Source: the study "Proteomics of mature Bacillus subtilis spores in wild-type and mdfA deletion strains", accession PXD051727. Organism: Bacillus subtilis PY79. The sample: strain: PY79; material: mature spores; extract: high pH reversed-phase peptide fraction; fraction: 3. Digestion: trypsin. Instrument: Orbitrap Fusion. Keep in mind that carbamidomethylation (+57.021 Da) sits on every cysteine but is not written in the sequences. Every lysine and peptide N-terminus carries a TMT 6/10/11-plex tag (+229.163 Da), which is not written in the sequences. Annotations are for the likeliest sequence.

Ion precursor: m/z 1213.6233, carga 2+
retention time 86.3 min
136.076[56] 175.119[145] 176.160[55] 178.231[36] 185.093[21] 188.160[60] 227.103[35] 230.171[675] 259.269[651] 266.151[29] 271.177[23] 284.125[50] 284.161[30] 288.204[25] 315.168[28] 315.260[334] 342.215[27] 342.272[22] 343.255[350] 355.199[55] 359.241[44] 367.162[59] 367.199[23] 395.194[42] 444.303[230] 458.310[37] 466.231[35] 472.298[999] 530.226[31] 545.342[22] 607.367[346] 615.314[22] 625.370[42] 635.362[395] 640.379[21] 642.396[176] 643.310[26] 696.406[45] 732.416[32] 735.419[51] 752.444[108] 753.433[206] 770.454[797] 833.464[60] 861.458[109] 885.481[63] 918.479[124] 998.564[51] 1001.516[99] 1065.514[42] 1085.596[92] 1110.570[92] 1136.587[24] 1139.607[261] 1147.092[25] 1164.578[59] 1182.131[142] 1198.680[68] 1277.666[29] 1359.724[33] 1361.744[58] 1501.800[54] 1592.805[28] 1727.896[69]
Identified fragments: 175.119 = y1 +R | 288.204 = y2 +L | 359.241 = y3 +A | 458.310 = y4 +V | 545.342 = y5 +S | 642.396 = y6 +P | 770.454 = y7 +Q | 885.481 = y8 +D | 998.564 = y9 +I | 1085.596 = y10 +S | 1198.680 = y11 +L | 1361.744 = y12 +Y | 343.255 = b1 +I | 472.298 = b2 +E | 635.362 = b3 +Y | 732.416 = b4 +P | 861.458 = b5 +E | 918.479 = b6 +G | 1065.514 = b7 +M(+15.99) | 271.177 = y2-NH3 | 342.215 = y3-NH3 | 625.370 = y6-NH3 | 752.444 = y7-H2O | 753.433 = y7-NH3 | 1501.800 = y14-CH4SO | 1727.896 = y16-CH4SO | 1001.516 = b7-CH4SO | 1164.578 = b8-CH4SO | 1277.666 = b9-CH4SO | 1592.805 = b12-CH4SO | 315.260 = a1 | 444.303 = a2 | 607.367 = a3 | 833.464 = a5 | 185.093 = int PS | 227.103 = int PE | 266.151 = int PSV-H2O | 284.125 = int PEG | 284.161 = int PSV | 355.199 = int PSVA | 136.076 = imm. Y | 230.171 = intact tag
Sequence: IEYPEGM(+15.99)YLSIDQPSVALR
Match probability: 99%
Monoisotopic mass: 2425.2402 Da
Error: -3.4 ppm
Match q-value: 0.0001
Species: Bacillus subtilis
Order not shown by the fragments: none